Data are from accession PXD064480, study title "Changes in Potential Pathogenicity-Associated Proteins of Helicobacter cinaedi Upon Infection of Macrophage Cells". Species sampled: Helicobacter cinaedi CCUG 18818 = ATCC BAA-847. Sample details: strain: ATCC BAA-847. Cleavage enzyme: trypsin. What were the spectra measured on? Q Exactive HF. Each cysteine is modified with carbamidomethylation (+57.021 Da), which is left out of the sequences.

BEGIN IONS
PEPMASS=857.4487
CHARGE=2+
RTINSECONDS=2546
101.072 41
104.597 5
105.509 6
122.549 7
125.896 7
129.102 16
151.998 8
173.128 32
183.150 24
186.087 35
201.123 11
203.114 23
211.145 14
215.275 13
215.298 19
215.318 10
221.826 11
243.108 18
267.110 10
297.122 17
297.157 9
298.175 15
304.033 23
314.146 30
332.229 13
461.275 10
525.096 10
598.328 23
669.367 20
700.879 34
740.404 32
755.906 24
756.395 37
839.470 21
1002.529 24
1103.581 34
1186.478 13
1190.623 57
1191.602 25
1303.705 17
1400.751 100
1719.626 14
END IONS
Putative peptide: ANQPISTYVAAHEGKK - very strong
Mods: none; Chemical formula: C75H120N22O24; Theoretical neutral mass: 1712.8846 Da; Error: -1.0 ppm; Matched intensity: 78%; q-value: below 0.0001; Observed mass: 1712.883 Da
Fragment matches: 332.229 = y3 | 461.275 = y4 | 598.328 = y5 | 669.367 = y6 | 740.404 = y7 | 839.470 = y8 | 1002.529 = y9 | 1103.581 = y10 | 1190.623 = y11 | 1303.705 = y12 | 1400.751 = y13 | 700.879 = y13++ | 186.087 = b2 | 314.146 = b3 | 129.102 = y1-H2O | 755.906 = y14-H2O++ | 756.395 = y14-NH3++ | 297.122 = b3-NH3 | 173.128 = internal IS-CO | 183.150 = internal PI-CO | 201.123 = internal IS | 211.145 = internal PI | 243.108 = internal NQ | 267.110 = internal HE | 298.175 = internal PIS | 101.072 = imm. Q